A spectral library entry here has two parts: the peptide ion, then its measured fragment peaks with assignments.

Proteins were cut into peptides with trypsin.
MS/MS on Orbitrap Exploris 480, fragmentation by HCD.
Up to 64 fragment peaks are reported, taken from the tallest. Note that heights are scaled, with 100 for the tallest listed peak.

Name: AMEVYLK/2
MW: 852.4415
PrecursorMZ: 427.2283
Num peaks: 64
102.055 7 imm. E
104.053 15 imm. M
110.071 7
120.081 21
127.086 93
129.102 41 y1-H2O
130.086 14 y1-NH3
136.075 100 imm. Y
147.113 29 y1
155.081 4
159.091 11
169.134 4
175.090 72 a2
175.118 13
180.102 31
183.112 10
185.165 4
187.144 4
197.128 4
201.123 15
203.084 19 b2
215.138 6
221.128 9
229.118 15
233.129 4
235.144 68
245.077 5
249.160 5
260.196 18 y2
261.090 5
261.125 11
263.138 21
332.128 4 b3
333.192 22
360.159 4 int(MEV)
374.171 6 int(EVY-H2O)
392.181 16 int(EVY)
395.220 4
408.138 6
423.260 17 y3
435.233 4
436.239 4
476.283 20
477.285 24
496.257 10
522.327 19 y4
572.358 4
574.802 4
586.409 6
589.366 46
590.369 91
593.307 22
594.318 6
606.324 6
625.296 8
632.354 4
633.359 14 y5-H2O
651.370 61 y5
688.436 4
689.439 16
696.359 4
723.373 4
740.328 39
782.410 17 y6
Reliability: near certain

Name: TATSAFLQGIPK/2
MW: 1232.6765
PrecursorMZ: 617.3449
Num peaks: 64
101.071 14 imm. Q
102.055 13
119.081 5
120.081 14 imm. F
129.102 26 y1-H2O
130.086 10 y1-NH3
136.075 65
145.097 75 a2
147.113 27 y1
161.092 7 int(TS-CO)
171.076 12 int(TS-H2O)
173.092 66 b2
175.119 7
185.165 8
189.087 10 int(TS)
200.103 7
223.107 11
226.155 12 y2-H2O
229.117 6
230.113 8
235.144 8
242.114 13
244.165 100 y2
249.159 37
251.102 6
256.129 6 b3-H2O
274.141 11 b3
277.154 11
299.172 6 int(LQG)
343.160 9 b4-H2O
396.187 7
414.199 9 b5-H2O
414.272 14 y4
446.243 6 int(FLQG)
480.284 6
510.268 7
531.329 6
542.331 14 y5
553.347 16
559.329 6
604.312 5
608.344 8 parent-H2O++
646.323 9
655.414 22 y6
680.361 8
692.395 12
705.358 6
745.427 5
802.485 40 y7
818.436 13
821.439 15
827.396 8
859.427 7 b9-H2O
873.520 30 y8
874.535 11
892.440 15
920.507 6
931.453 6
938.442 5
956.438 19
960.551 38 y9
972.530 13
1003.442 7
1061.598 40 y10
Reliability: near certain

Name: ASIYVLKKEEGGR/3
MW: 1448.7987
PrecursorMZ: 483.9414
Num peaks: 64
129.102 38
130.086 10
131.081 13 a2
136.076 21 imm. Y
143.118 100
147.113 23
159.076 14 b2
171.076 4
171.112 37
173.128 14
175.119 10 y1
185.164 5
201.122 8
207.079 5
214.052 6
235.074 4
235.144 8
242.185 7
248.160 9
249.089 6
249.160 9
254.149 13 b3-H2O
263.138 6
272.162 7 b3
277.155 6
289.160 6 y3
361.244 6
366.201 9
389.195 4
393.553 6 y10+++
398.199 30
400.716 5
402.222 12 y7++
418.201 5 y4
431.251 9 y11+++
435.153 5
438.727 5
442.244 6
451.247 8
458.763 22 y8++
460.254 16
474.246 14
474.745 18
476.270 4
508.297 34 y9++
547.232 6
547.309 14
573.336 7
589.829 81 y10++
618.861 8
630.338 6
646.371 21 y11++
675.341 22 y6
676.365 12
689.887 20 y12++
694.341 15
706.348 9
731.395 37
795.391 62
803.436 13 y7
818.436 5
819.440 7
828.426 6
916.523 12 y8
Reliability: near certain